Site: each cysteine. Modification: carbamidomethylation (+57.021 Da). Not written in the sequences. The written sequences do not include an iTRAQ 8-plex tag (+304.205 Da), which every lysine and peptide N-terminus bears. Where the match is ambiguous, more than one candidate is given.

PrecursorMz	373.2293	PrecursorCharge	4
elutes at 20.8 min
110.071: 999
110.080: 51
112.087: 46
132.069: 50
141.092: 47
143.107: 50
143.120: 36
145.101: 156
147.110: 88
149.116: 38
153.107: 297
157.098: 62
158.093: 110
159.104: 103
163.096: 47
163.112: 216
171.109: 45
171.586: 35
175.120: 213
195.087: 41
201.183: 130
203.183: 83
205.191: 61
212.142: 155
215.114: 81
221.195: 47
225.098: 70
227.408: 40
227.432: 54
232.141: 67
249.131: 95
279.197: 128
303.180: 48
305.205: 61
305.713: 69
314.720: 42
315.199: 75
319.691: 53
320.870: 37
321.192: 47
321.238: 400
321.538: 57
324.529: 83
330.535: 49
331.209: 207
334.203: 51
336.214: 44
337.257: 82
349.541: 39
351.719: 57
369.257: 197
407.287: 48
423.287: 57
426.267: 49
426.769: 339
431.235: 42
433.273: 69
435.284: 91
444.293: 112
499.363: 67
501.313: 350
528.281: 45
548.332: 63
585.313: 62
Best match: KDHGLVGR - high, 99%
Modifications: only the fixed ones
Error: -7.0 ppm
Intensity explained: 43%
Taxon: Capra hircus
Observed mass: 1488.888 Da
Order not fixed by the main ion series: none
Peak labels: 110.071 is imm(H), 112.087 is imm(R-17), 157.098 is int(VG), 158.093 is y(1)-17, 175.120 is y(1), 195.087 is int(HG), 215.114 is y(2)-17, 232.141 is y(2), 319.691 is y(6)^2, 330.535 is b(3)^3, 331.209 is y(3), 349.541 is b(4)^3, 369.257 is b(1)^2, 426.769 is b(2)^2, 444.293 is y(4), 501.313 is y(5)

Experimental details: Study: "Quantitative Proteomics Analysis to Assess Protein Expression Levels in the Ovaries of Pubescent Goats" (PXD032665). Derived from Capra hircus. The sample: strain: Anhui white goat; material: ovary; itraq mix: prepubertal and pubertal ovaries. Proteolytic enzyme: trypsin. The spectra were recorded on Q Exactive HF.